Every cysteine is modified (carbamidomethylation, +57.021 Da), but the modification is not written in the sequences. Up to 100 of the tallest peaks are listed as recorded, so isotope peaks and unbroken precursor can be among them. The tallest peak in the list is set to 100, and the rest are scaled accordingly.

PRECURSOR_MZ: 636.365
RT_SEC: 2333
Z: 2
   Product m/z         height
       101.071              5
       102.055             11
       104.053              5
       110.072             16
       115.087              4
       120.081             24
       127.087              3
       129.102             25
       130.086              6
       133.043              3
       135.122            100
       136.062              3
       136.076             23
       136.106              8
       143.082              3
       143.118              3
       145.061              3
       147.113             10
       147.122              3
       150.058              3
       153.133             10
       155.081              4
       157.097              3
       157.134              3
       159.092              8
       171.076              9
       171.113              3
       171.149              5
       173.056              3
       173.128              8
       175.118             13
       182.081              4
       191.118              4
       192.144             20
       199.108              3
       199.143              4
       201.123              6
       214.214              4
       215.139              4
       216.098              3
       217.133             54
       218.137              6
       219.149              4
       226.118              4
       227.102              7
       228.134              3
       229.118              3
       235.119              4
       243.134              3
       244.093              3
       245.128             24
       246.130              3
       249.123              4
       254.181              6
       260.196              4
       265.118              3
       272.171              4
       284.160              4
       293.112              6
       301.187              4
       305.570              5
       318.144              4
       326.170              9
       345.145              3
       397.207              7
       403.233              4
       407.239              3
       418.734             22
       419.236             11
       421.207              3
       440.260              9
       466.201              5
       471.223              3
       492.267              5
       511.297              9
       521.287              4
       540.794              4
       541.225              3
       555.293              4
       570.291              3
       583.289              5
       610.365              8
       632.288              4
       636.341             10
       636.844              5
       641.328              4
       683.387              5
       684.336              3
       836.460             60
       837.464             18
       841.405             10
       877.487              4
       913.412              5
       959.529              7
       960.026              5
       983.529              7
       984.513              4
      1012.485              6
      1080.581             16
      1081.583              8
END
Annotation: {"153.133": "y1+", "254.181": "y2+", "440.260": "y3+", "511.297": "y4+", "610.365": "y5+", "836.460": "y7+", "418.734": "y7++", "983.529": "y8+", "492.267": "y8++", "1080.581": "y9+", "540.794": "y9++", "192.144": "b2+", "135.122": "y1-H2O+", "136.106": "y1-NH3+", "175.118": "b2-NH3+", "272.171": "b3-NH3+", "326.170": "int PEV", "397.207": "int PEVA", "471.223": "int PFPE", "570.291": "int PFPEV", "583.289": "int PEVAW", "641.328": "int PFPEVA", "684.336": "int PEVAWT", "102.055": "E immonium", "120.081": "F immonium", "159.092": "W immonium", "419.236": "y7++ 13C", "837.464": "y7+ 13C", "1081.583": "y9+ 13C"}
Suggested sequence: GK(+6.02)PFPEVAWTK(+6.02) (0.99)
Elemental formula: C49[13C]12H90N14O15
Monoisotopic mass: 1270.7113 Da
Matched intensity: 49%
Backbone bonds with an ion: 8 of 10
Protein's organism: Mus musculus
Neutral mass: 1270.715 Da
Stretches of unproven order: G1-K2, P5-E6

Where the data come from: Organism: Mus musculus. Experimental condition: treatment: pulsed SILAC heavy lysine diet. Proteolysis was carried out with trypsin. Fragmentation mode: HCD.